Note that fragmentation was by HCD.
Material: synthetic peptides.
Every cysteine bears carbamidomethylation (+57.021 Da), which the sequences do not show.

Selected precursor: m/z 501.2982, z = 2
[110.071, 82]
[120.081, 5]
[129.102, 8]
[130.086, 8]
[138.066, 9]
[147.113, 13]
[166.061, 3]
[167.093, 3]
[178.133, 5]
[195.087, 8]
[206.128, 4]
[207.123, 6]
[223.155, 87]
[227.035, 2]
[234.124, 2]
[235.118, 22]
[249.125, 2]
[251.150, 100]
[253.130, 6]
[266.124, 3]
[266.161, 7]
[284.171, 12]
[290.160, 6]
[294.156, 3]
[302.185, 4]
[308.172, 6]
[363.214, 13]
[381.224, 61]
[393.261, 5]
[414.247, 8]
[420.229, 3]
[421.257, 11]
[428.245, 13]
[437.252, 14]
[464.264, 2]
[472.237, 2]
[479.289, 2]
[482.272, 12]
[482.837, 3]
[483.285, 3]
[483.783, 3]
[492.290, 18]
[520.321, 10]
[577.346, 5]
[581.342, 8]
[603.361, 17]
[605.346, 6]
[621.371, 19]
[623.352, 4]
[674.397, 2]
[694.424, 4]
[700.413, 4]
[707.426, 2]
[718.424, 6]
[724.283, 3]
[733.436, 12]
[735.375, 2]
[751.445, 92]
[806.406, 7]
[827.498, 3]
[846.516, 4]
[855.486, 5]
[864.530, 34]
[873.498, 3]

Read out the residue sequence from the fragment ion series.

Neutral mass 1000.582 Da (precursor m/z 501.2982, 2+).

y ladder, read from the C-terminal end, beginning with water plus a proton (19.018):
y1 147.113: +128.095 = K
y2 284.171: +137.058 = H
y3 381.224: +97.053 = P
y4 482.272: +101.048 = T
y5 581.342: +99.070 = V
y6 694.424: +113.082 = L/I
y7 751.445: +57.021 = G
y8 864.530: +113.085 = L/I
End of the y ladder to MH+: 137.06 = H

b series, read from the N-terminus, starting from a proton (1.007):
b2 251.150: +250.143 = a gap that fits H + L/I (order open)
b3 308.172: +57.022 = G
b4 421.257: +113.085 = L/I
b5 520.321: +99.064 = V
b6 621.371: +101.050 = T
b7 718.424: +97.053 = P
b8 855.486: +137.062 = H
From the final b ion to the full peptide (MH+, water subtracted): 128.09 = K

Assigned peptide HLGLVTPHK, theoretical mass 1000.582 Da. Caveat: nothing in these steps tells L from I.

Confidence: 0.99
Assigned peaks: {"immonium H": 110.071, "y(1)-H2O": 129.102, "y(1)-NH3": 130.086, "y(1)": 147.113, "internal PH-CO": 207.123, "a(2)": 223.155, "internal PH": 235.118, "b(2)": 251.150, "y(2)-H2O": 266.161, "y(2)": 284.171, "b(3)-H2O": 290.160, "b(6)-H2O^2": 302.185, "b(3)": 308.172, "y(3)-H2O": 363.214, "y(3)": 381.224, "a(4)": 393.261, "b(4)": 421.257, "b(8)^2": 428.245, "y(4)-H2O": 464.264, "y(4)": 482.272, "parent-H2O^2": 492.290, "b(5)": 520.321, "y(5)": 581.342, "b(6)-H2O": 603.361, "b(6)": 621.371, "y(6)": 694.424, "b(7)-H2O": 700.413, "b(7)": 718.424, "y(7)-H2O": 733.436, "y(7)": 751.445, "y(8)-H2O": 846.516, "b(8)": 855.486, "y(8)": 864.530}
Looks chimeric with: GHASLDCLK/2 at m/z 500.75, with b(2) 195.087, b(3) 266.124, y(3) 420.229, y(6) 735.375, y(7) 806.406